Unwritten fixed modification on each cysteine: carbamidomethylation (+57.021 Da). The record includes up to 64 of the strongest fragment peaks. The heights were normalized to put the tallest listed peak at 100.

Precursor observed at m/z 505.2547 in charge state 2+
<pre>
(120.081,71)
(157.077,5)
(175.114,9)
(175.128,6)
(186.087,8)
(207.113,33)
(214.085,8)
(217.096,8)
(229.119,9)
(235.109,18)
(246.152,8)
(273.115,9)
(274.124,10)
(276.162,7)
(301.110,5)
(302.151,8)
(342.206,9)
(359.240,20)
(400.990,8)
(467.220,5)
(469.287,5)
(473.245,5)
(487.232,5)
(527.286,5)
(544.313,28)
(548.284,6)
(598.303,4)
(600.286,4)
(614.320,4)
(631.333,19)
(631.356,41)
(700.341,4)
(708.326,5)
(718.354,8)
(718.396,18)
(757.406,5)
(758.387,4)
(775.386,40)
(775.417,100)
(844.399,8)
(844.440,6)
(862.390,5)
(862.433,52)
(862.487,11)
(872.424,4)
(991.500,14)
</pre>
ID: FSGSSGQLAR [very high, 99%]
Monoisotopic mass: 1008.4989 Da; Bond coverage: 8 of 9; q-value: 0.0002; Measured neutral mass: 1008.495 Da; Stretches of unproven order: G6-Q7
Assignments: 120.081 = Imm-F; 175.114 = y1; 186.087 = GQ internal; 207.113 = a2; 217.096 = b2-H2O; 235.109 = b2; 246.152 = y2; 273.115 = SGQ internal; 274.124 = b3-H2O; 342.206 = y3-NH3; 359.240 = y3; 469.287 = y4-H2O; 527.286 = y5-NH3; 544.313 = y5; 614.320 = y6-NH3; 631.356 = y6; 718.396 = y7; 757.406 = y8-H2O; 758.387 = y8-NH3; 775.417 = y8; 844.440 = y9-H2O; 862.433 = y9

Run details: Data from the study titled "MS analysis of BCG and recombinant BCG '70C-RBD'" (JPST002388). Sample details: organism: Mycobacterium bovis BCG; medium: Sauton medium; extract: SDS-PAGE gel band, in-gel trypsin digest. The digest was prepared with trypsin. Instrument = TripleTOF 5600.